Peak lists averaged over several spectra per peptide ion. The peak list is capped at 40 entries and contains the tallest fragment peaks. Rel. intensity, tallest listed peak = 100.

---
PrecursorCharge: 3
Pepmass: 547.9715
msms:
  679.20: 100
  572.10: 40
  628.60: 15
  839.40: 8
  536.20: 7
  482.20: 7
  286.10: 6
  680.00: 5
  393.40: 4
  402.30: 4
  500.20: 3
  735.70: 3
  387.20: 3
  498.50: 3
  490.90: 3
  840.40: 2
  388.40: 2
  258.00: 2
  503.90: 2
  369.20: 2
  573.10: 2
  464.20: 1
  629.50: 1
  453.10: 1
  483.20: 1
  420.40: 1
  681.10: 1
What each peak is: y(7) at 839.40, y(8)(2+) +R at 498.50, y(9)(2+) +F at 572.10, y(10)(2+) +I at 628.60, y(11)(2+) +T at 679.20, y(12)(2+) +I at 735.70, b(3) +DGI at 286.10, b(4) +T at 387.20, b(5) +I at 500.20, b(7)(2+) +FR at 402.30, b(5)-18 at 482.20, b(7)-18(2+) at 393.40, a(3) at 258.00, b(5)-18 13C at 483.20, y(7) 13C at 840.40
Rank 1: DGITIFRPSTFFIK (0.90)
Mods: none; Formula: C79H120N18O20; Calculated mass: 1640.8926 Da; Taxon: Gallus gallus

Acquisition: This one is from Gallus gallus. MS2 fragmentation method: CID. Fragment masses are of low resolution, good to about 0.5 m/z.